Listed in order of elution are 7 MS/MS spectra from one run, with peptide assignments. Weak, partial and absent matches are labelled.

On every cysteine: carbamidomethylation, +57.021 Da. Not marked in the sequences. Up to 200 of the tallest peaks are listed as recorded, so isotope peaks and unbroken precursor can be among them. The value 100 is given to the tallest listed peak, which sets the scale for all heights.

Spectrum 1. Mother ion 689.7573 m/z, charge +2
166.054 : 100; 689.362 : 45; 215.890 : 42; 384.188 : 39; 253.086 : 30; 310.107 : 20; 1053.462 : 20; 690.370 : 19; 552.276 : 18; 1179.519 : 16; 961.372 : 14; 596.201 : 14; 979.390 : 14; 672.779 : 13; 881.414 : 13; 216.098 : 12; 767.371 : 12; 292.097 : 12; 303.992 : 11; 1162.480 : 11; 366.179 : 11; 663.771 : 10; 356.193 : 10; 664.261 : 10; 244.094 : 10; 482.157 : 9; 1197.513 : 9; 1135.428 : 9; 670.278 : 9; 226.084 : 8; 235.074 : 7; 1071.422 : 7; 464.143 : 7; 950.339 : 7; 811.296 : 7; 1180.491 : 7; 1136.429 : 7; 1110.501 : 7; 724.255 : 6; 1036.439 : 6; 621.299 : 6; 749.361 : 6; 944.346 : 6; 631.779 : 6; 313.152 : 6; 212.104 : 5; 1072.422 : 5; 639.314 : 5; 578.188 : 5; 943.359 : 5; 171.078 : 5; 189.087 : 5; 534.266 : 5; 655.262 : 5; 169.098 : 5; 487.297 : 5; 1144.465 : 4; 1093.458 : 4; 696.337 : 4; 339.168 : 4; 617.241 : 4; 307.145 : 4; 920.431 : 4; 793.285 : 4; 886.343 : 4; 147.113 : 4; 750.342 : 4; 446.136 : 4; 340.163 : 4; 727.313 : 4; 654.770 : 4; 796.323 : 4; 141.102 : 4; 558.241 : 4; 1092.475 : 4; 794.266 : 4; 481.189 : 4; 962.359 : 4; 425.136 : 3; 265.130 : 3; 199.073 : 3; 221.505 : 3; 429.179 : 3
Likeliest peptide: NEGQDAM[Oxidation]M[Oxidation]YCK
Probability correct: 0.90
Other possibilities: none found
Explained intensity: 10%
Assignments: a2 at 216.098 | b2 at 244.094 | y9 at 1135.428 | b2-H2O at 226.084 | y9-CH4SO at 1071.422 | y7 at 950.339 | y9 M+1 at 1136.429 | y9-CH4SO M+1 at 1072.422 | y4 at 617.241 | y2 at 307.145 | y7-CH4SO at 886.343 | y1 at 147.113 | b4 at 429.179

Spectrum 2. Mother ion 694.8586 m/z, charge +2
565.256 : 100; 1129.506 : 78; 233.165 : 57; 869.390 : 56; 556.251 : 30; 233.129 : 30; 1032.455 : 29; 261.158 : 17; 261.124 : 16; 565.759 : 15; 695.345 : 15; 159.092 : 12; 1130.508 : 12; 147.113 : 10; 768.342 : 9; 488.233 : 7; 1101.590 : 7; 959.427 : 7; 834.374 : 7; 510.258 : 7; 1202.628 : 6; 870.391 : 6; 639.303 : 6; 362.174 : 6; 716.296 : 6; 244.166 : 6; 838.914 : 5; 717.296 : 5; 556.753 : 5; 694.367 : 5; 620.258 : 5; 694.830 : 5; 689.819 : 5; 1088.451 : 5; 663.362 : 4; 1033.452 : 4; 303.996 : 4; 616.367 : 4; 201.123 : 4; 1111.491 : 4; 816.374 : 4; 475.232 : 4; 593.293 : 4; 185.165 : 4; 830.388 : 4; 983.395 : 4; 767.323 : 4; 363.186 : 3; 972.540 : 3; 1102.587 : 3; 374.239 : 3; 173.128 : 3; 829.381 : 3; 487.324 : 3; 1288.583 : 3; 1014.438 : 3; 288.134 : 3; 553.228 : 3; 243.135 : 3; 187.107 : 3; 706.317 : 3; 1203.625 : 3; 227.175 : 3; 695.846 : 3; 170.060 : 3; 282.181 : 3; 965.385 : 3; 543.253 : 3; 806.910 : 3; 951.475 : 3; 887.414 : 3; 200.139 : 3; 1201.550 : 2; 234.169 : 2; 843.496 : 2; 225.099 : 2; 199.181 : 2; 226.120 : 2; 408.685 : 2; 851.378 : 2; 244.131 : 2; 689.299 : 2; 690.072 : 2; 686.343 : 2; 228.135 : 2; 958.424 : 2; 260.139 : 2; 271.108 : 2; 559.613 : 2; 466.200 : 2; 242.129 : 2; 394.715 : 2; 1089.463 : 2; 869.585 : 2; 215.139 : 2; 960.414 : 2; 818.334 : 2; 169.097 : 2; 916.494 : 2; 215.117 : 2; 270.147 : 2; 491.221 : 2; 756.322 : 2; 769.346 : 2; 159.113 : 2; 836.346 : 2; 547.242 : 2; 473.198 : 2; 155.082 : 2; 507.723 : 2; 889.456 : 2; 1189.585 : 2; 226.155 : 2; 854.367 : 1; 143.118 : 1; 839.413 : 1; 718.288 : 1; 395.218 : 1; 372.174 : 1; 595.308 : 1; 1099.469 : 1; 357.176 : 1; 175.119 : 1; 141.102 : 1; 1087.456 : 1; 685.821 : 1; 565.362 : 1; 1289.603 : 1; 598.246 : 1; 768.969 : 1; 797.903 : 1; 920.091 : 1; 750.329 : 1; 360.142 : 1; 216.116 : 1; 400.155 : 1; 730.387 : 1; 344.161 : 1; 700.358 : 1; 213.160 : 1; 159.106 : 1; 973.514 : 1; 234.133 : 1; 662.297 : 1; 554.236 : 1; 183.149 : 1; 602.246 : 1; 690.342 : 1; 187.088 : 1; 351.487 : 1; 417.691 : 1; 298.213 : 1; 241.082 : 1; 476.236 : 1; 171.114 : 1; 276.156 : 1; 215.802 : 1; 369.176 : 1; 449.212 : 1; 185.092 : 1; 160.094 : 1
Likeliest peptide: WTEENLELINK
Probability correct: 0.90
Other possibilities: none found
Explained intensity: 10%
Assignments: y2 at 261.158 | Imm-W at 159.092 | y1 at 147.113 | y9 at 1101.590 | y10 at 1202.628 | y5 at 616.367 | y8 at 972.540 | y9 M+1 at 1102.587 | y3 at 374.239 | y4 at 487.324 | b2 at 288.134 | y10 M+1 at 1203.625 | y7 at 843.496 | y2-NH3 at 244.131 | precursor-NH3^2 at 686.343 | a2 at 260.139 | b6-NH3 at 756.322 | Imm-W M+1 at 160.094
Likely interfering peptide: FIPYTEEFSEK [z=2] - y2 at 276.156 | y3 at 363.186 | y4 at 510.258 | y5 at 639.303 | y6 at 768.342 | y7 at 869.390 | y8 at 1032.455 | y9 at 1129.506

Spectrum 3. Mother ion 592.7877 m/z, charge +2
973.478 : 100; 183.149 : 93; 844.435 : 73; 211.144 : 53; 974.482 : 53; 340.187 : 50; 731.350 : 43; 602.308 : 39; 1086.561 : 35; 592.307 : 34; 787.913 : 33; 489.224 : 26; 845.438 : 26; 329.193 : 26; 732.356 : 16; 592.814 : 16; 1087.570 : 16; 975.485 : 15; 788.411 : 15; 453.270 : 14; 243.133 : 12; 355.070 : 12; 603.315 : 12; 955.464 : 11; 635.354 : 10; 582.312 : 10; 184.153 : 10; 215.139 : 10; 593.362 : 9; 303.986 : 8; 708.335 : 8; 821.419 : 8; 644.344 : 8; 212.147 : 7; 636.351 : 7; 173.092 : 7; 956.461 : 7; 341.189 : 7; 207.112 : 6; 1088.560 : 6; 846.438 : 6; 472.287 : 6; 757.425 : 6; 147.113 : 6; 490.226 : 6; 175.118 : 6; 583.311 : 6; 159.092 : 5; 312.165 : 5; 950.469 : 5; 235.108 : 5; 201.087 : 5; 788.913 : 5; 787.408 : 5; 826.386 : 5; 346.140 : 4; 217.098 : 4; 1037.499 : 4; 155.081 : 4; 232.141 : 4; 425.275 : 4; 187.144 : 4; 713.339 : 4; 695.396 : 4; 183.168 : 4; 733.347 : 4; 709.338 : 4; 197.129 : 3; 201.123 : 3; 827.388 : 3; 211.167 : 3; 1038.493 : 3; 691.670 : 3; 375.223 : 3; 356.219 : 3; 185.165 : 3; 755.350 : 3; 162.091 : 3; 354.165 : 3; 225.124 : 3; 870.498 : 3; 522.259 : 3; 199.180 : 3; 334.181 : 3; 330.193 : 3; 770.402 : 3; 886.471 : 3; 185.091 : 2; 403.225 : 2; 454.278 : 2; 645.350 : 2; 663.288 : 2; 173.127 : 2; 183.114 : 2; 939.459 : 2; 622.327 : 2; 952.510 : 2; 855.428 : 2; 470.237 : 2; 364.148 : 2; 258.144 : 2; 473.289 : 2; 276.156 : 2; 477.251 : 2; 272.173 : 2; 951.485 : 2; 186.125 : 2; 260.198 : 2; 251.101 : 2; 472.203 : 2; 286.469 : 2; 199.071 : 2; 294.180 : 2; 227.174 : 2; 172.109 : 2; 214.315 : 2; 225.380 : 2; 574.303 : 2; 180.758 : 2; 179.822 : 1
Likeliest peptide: FSELWM[Oxidation]VEK
Probability correct: 0.90
Other possibilities: none found
Explained intensity: 8%
Assignments: y5 at 708.335 | y6 at 821.419 | y5-CH4SO at 644.344 | a2 at 207.112 | y6-CH4SO at 757.425 | y1 at 147.113 | Imm-W at 159.092 | y7 at 950.469 | b2 at 235.108 | b3-H2O at 346.140 | b2-H2O at 217.098 | y8 at 1037.499 | y5 M+1 at 709.338 | y8 M+1 at 1038.493 | y3 at 375.223 | y4 at 522.259 | y7-CH4SO at 886.471 | y5-CH4SO M+1 at 645.350 | b3 at 364.148 | y2-H2O at 258.144 | y2 at 276.156
Likely interfering peptide: PLELELCPGR [z=2] - y1 at 175.118 | b2 at 211.144 | y2 at 232.141 | y3 at 329.193 | b3 at 340.187 | b4 at 453.270 | y4 at 489.224 | b5 at 582.312 | y5 at 602.308 | b6 at 695.396 | y6 at 731.350 | y7 at 844.435 | b7 at 855.428 | y8 at 973.478 | y9 at 1086.561

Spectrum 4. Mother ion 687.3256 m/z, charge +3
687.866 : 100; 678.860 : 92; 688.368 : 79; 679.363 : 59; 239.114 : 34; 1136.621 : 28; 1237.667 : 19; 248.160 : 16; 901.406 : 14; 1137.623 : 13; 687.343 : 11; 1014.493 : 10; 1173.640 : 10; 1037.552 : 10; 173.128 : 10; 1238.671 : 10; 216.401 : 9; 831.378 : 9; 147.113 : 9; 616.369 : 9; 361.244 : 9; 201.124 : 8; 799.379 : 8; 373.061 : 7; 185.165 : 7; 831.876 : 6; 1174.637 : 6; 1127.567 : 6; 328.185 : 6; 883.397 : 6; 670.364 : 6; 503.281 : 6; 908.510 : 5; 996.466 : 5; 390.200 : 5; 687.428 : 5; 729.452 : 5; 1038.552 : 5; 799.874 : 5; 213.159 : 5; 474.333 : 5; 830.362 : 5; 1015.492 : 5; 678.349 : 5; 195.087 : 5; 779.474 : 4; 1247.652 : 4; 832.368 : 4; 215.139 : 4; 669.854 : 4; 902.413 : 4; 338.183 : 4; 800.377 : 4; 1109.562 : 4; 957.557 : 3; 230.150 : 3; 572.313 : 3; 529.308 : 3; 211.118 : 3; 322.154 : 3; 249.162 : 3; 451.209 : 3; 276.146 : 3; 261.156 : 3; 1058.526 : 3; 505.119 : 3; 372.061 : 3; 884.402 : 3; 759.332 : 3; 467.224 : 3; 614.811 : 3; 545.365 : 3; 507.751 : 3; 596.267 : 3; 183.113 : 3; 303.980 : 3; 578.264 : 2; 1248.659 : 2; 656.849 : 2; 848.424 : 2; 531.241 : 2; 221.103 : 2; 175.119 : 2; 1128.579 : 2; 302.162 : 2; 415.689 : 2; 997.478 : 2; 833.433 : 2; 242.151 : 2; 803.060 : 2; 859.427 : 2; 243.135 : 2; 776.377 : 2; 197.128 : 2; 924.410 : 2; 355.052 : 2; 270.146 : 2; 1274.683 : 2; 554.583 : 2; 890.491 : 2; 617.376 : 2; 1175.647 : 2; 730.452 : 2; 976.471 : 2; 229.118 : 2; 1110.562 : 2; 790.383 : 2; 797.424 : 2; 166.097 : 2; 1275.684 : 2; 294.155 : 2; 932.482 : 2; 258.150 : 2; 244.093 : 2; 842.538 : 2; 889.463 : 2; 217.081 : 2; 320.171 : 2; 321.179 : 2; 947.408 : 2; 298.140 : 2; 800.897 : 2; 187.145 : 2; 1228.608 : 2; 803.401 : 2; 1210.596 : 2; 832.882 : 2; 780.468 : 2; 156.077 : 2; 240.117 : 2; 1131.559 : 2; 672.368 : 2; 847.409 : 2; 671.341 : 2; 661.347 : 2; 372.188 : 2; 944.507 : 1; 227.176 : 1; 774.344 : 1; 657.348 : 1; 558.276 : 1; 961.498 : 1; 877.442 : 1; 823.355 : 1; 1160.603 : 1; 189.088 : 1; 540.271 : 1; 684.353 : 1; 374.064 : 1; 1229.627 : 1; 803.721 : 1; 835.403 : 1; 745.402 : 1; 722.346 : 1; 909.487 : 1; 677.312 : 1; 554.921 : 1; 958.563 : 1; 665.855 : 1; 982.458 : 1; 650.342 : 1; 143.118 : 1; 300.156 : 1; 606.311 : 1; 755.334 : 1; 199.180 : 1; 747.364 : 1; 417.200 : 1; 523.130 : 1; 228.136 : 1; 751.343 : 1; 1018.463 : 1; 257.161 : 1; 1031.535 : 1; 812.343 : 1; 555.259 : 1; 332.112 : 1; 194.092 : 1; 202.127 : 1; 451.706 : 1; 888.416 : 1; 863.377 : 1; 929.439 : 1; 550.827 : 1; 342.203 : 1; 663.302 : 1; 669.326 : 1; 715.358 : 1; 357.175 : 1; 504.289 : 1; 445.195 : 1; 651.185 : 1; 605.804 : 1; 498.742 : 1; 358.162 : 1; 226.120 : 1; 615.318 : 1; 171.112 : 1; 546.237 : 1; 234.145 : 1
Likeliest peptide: VLDAPGGGSM[Oxidation]LVMEHLDM[Oxidation]R
Probability correct: 0.80
Other possibilities: VLDAPGGGSM[Oxidation]LVM[Oxidation]EHLDMR [0.10]
Assignments for the first candidate: b10 at 901.406 | b11 at 1014.493 | y15^2 at 831.378 | y15-CH4SO^2 at 799.379 | a2 at 185.165 | y15^2 M+1 at 831.876 | b3 at 328.185 | b10-H2O at 883.397 | b11-H2O at 996.466 | y15-CH4SO^2 M+1 at 799.874 | b2 at 213.159 | b11 M+1 at 1015.492 | b10 M+1 at 902.413 | y15-CH4SO^2 M+2 at 800.377 | y2 at 322.154 | b10-H2O M+1 at 884.402 | y16^3 at 578.264 | y1 at 175.119 | b11-H2O M+1 at 997.478 | y17^2 at 924.410 | y7 at 947.408 | y14-NH3^2 at 774.344 | y5-H2O at 669.326
Likely interfering peptide: VTSEDLILIENK [z=2] - y1 at 147.113 | b2 at 201.124 | y2 at 261.156 | y3 at 390.200 | b4 at 417.200 | y4 at 503.281 | y5 at 616.369 | y6 at 729.452 | y7 at 842.538 | y8 at 957.557 | y10 at 1173.640 | y11 at 1274.683

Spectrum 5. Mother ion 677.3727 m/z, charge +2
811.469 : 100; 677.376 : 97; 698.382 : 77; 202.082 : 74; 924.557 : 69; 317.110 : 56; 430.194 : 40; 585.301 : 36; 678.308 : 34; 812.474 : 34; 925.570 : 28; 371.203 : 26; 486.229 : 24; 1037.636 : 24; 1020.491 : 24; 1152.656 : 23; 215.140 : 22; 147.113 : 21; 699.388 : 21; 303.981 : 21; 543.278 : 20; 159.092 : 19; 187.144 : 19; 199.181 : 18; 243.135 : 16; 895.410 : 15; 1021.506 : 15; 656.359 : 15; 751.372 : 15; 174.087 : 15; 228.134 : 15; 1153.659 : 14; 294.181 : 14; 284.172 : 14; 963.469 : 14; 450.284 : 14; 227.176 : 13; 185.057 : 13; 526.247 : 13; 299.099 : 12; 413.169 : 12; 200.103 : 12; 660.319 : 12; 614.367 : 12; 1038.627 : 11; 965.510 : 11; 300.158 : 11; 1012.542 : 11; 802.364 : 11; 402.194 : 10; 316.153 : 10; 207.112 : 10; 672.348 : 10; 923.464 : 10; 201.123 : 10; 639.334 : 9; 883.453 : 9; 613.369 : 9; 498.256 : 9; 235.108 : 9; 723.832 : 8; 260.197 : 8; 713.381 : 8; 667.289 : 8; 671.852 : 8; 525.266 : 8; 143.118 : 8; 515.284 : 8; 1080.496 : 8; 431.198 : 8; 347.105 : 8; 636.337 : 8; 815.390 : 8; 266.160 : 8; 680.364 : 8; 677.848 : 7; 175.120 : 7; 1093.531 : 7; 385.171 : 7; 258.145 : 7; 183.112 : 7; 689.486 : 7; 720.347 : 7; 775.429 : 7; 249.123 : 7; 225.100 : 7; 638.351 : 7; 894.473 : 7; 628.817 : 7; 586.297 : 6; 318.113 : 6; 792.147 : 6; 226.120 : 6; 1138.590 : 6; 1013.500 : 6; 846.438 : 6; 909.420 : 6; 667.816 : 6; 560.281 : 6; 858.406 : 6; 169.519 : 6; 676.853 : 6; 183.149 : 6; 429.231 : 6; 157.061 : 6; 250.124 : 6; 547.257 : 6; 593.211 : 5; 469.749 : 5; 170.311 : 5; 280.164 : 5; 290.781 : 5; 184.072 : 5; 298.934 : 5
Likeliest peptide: NSDLLLLVDSHK
Probability correct: 0.99
Other possibilities: none found
Explained intensity: 56%
Assignments: y7 at 811.469 | precursor^2 at 677.376 | y6 at 698.382 | b2 at 202.082 | y8 at 924.557 | b3 at 317.110 | b4 at 430.194 | y5 at 585.301 | y7 M+1 at 812.474 | y3 at 371.203 | y4 at 486.229 | y9 at 1037.636 | y10 at 1152.656 | y1 at 147.113 | y6 M+1 at 699.388 | b5 at 543.278 | int(LL-CO) at 199.181 | b6 at 656.359 | a2 at 174.087 | y10 M+1 at 1153.659 | y2 at 284.172 | int(LL) at 227.176 | b2-NH3 at 185.057 | b5-NH3 at 526.247 | b3-H2O at 299.099 | b4-NH3 at 413.169 | int(SDL) at 316.153 | b6-NH3 at 639.334 | b5-H2O at 525.266 | a5 at 515.284 | b4 M+1 at 431.198 | y2-H2O at 266.160 | y6-H2O at 680.364 | int(SH) at 225.100 | b6-H2O at 638.351 | b3 M+1 at 318.113 | b2-H2O at 184.072
Likely interfering peptide: KPALGFYDTSEENYQTLDADFRK [z=4] - y3 at 450.284 | b6 at 614.367 | y6 at 751.372 | y8 at 965.510

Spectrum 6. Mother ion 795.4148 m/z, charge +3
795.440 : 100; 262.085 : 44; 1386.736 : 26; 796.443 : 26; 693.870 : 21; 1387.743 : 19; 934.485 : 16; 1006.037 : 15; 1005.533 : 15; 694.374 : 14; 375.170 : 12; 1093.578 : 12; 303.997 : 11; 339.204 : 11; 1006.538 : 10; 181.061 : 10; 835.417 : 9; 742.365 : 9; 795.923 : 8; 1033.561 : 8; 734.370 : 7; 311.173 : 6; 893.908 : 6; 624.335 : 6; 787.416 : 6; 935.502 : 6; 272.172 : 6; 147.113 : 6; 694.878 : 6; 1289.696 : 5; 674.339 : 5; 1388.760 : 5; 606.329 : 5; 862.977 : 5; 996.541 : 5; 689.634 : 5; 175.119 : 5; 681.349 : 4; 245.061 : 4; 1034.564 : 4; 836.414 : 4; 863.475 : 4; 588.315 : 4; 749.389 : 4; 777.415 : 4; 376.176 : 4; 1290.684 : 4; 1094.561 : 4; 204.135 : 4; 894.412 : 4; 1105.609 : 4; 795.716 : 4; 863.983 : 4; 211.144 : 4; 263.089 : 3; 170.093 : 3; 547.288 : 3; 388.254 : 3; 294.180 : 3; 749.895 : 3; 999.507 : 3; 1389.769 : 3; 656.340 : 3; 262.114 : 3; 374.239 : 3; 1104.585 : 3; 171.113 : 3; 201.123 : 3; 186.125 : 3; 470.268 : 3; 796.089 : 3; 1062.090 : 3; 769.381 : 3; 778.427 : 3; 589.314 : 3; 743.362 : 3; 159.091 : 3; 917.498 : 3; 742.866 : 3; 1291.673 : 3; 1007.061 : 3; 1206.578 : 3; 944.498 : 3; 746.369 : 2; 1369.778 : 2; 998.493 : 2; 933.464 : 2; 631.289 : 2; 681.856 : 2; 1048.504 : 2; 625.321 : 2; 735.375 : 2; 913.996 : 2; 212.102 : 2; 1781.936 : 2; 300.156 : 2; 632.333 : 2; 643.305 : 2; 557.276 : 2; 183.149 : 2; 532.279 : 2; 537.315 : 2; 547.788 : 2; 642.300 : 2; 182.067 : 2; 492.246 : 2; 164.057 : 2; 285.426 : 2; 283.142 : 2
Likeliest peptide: NM[Oxidation]LPSTPLQPPVPNLHEDIQK
Probability correct: 0.99
Other possibilities: none found
Explained intensity: 43%
Assignments: b2 at 262.085 | y12 at 1386.736 | y12^2 at 693.870 | y12 M+1 at 1387.743 | y18^2 M+1 at 1006.037 | y18^2 at 1005.533 | y12^2 M+1 at 694.374 | b3 at 375.170 | y9 at 1093.578 | int(PLQ) at 339.204 | y18^2 M+2 at 1006.538 | b3-CH4SO at 311.173 | int(PSTPLQ) at 624.335 | y1 at 147.113 | y12^2 M+2 at 694.878 | y11 at 1289.696 | y15^2 at 862.977 | y18-H2O^2 at 996.541 | b2-NH3 at 245.061 | y15^2 M+1 at 863.475 | y10-NH3^2 at 588.315 | y13-NH3^2 at 749.389 | b3 M+1 at 376.176 | y15^2 M+2 at 863.983 | int(LP) at 211.144 | b2 M+1 at 263.089 | y9^2 at 547.288 | y3 at 388.254 | int(PPV) at 294.180 | y13-NH3^2 M+1 at 749.895 | y19^2 at 1062.090 | y6 at 769.381 | b9 at 998.493 | int(PN) at 212.102 | y5 at 632.333 | int(LP-CO) at 183.149 | y9^2 M+1 at 547.788 | b6-H2O at 642.300
Likely interfering peptide: LGEWAVVTGSTDGIGK [z=2] - b2 at 171.113 | y2 at 204.135 | b3 at 300.156 | y4 at 374.239 | b6 at 656.340 | y8 at 734.370 | y9 at 835.417 | y10 at 934.485 | y12 at 1104.585

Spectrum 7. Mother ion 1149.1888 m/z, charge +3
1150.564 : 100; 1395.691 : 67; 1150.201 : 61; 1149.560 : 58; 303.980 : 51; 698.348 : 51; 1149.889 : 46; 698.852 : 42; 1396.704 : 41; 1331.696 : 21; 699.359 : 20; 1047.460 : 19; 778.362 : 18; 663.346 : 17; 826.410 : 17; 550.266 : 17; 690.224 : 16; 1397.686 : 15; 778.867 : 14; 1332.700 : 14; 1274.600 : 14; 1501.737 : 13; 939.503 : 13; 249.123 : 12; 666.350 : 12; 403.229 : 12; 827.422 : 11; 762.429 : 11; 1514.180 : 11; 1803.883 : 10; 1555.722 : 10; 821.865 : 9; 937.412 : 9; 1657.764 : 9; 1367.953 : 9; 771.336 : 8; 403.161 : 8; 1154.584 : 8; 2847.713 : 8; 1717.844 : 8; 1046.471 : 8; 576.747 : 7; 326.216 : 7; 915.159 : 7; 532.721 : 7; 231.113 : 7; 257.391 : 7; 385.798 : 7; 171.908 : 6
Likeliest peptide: EFGSPDGVCLHSVDAAFTCPGSSQLYIM[Oxidation]AGQK
Probability correct: 0.90
Other possibilities: none found
Explained intensity: 44%
Assignments: y13 at 1395.691 | y13^2 at 698.348 | y13^2 M+1 at 698.852 | y13 M+1 at 1396.704 | y13-CH4SO at 1331.696 | y13^2 M+2 at 699.359 | y14^2 at 778.362 | y6 at 663.346 | y7 at 826.410 | y5 at 550.266 | y14^2 M+1 at 778.867 | y13-CH4SO M+1 at 1332.700 | y8 at 939.503 | a2 at 249.123 | y13-CH4SO^2 at 666.350 | y4 at 403.229 | y14 at 1555.722 | b16^2 at 821.865 | b8-H2O at 771.336 | b4-H2O at 403.161 | y10 at 1154.584

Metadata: In terms of species, the sample is from Bos taurus. Conditions of this sample: material: testes parenchyma. Peptides were produced with trypsin as the protease. Spectra were recorded on Q Exactive using HCD fragmentation.